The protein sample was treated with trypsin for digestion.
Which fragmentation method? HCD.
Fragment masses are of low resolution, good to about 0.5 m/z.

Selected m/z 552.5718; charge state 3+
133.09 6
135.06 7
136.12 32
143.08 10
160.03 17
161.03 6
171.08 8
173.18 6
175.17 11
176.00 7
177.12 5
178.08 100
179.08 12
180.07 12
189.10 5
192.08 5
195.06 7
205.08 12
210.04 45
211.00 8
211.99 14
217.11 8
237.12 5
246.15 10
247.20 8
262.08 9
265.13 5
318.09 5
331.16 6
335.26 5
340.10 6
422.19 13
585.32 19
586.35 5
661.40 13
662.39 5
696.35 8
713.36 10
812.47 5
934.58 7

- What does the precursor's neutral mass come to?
  Neutral mass: 1654.694 Da; formula: (m/z − 1.00728) × 3.

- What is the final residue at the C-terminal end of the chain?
  Arginine (R)

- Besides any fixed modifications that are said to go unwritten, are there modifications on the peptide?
  Yes. What should be reported: carbamidomethylation on C12.

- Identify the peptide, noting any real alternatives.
  TDYETYAVQYSC[Carbamidomethyl]R 99%

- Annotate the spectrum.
  136.12,imm Y
175.17,y1
189.10,a2
217.11,b2
318.09,y2-NH3
335.26,y2
422.19,y3
585.32,y4
586.35,y4 isotope
661.40,b11++
696.35,y5-NH3
713.36,y5
812.47,y6

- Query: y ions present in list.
  y1, y2, y3, y4, y5 and y6.